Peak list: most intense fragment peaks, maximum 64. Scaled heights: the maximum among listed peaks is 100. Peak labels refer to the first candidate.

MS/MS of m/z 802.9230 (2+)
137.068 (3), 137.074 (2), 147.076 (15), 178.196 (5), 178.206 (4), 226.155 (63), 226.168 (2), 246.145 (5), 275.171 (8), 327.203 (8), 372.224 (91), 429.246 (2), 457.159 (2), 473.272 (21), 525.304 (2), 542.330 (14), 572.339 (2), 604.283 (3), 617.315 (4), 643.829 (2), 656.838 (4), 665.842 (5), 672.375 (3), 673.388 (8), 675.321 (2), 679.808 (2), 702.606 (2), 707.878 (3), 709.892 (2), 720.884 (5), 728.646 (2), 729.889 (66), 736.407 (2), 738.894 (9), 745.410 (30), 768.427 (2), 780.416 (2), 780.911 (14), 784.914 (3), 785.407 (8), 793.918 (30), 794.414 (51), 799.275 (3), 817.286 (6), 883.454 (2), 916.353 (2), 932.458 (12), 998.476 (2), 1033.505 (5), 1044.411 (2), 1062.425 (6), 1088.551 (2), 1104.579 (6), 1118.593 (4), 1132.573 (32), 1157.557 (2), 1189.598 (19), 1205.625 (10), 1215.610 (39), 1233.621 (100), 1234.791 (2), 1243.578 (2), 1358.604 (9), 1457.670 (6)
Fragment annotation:
y1 147.076
y2 275.171
y3 372.224
y4 473.272
y5 572.339
y6 673.388
y12++ 709.892
y13++ 745.410
b5 604.283
b6 675.321
b8 932.458
b9 1033.505
b10 1132.573
b11 1233.621
b11++ 617.315
b12++ 665.842
b13++ 729.889
y13-H2O++ 736.407
b7-H2O 785.407
b11-H2O 1215.610
b12-H2O++ 656.838
b13-H2O++ 720.884
a10 1104.579
a11 1205.625
parent-H2O++ 793.918
parent-NH3++ 794.414
int. PK 226.155
int. TPK 327.203
Proposed peptide: DAFNRAKETVTPKQ
Match probability: 99%
Molecular formula: C69H113N21O23
Calculated mass: 1603.8318 Da
Error: -0.2 ppm
Explained intensity: 81%
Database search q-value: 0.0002
Protein: Uncharacterized protein (LOC112289950, A9SU25)
Species: Physcomitrium patens
Neutral mass: 1603.831 Da

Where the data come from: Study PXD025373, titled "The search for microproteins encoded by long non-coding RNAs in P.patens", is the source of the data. The sample was prepared from Physcomitrium patens. Sample details: material: gametophore; extract: endogenous peptides. The peptides under study were measured in the absence of a protease digestion step. Peptides were fragmented with HCD and the spectra were recorded on Q Exactive HF.